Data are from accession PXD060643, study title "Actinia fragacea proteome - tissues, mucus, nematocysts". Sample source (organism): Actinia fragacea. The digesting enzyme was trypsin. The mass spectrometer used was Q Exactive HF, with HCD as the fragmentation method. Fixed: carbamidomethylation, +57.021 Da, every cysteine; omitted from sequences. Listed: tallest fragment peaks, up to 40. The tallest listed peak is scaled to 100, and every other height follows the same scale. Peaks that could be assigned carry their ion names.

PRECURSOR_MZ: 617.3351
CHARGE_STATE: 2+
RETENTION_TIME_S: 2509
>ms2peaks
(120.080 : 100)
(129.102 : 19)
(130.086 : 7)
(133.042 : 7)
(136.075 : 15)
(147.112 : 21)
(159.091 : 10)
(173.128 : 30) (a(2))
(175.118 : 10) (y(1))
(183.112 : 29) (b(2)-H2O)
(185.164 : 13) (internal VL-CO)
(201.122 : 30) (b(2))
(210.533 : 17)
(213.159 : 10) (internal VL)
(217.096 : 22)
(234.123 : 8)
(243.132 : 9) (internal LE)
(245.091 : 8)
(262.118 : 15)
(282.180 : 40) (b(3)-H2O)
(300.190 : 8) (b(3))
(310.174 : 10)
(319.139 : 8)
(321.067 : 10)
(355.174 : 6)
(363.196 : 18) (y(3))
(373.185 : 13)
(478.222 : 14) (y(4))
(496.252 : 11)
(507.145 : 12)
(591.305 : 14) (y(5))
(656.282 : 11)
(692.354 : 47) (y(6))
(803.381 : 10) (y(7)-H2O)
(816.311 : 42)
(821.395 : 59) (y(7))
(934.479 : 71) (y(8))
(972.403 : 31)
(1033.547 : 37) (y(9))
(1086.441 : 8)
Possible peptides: {"VTVLETIDTSR": "99%"}
Theoretical neutral mass: 1232.6612 Da
Explained intensity: 52%
Bond coverage: 8 of 10
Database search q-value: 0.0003
Order taken from the database: V1-T2, T9-S10